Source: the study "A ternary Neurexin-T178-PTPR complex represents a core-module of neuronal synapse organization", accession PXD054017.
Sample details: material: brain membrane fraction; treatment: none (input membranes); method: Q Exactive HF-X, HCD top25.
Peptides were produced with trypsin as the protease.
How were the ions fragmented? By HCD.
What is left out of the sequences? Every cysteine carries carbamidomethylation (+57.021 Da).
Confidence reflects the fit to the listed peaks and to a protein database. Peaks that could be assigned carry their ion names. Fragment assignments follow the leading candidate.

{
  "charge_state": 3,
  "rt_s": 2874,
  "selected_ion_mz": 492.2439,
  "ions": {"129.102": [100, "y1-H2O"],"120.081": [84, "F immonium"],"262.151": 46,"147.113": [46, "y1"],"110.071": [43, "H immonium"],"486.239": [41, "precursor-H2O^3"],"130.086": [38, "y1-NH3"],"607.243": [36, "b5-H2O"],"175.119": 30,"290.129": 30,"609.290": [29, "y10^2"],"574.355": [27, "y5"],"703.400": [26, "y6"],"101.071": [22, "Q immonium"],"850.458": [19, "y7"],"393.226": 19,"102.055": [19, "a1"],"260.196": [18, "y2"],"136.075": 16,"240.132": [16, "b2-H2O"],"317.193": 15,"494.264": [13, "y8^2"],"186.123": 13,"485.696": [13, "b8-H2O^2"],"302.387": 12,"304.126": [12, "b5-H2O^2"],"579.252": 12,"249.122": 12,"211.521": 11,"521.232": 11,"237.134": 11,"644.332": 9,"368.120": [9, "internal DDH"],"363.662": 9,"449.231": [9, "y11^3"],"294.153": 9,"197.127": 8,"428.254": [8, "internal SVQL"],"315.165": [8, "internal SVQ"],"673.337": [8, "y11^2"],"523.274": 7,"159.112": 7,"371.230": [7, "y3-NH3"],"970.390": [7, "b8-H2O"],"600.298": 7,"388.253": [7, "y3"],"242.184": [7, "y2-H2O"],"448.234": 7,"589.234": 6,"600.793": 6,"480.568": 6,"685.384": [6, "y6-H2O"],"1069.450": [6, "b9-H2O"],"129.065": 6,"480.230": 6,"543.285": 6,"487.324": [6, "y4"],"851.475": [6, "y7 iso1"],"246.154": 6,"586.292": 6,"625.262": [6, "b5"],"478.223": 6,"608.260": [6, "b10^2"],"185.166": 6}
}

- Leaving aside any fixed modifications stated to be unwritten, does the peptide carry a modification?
  None.

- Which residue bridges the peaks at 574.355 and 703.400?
  A gap of 129.045 fits glutamate (E), residue mass 129.043.

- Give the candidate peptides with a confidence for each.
  EKDDHFESVQLK (99%)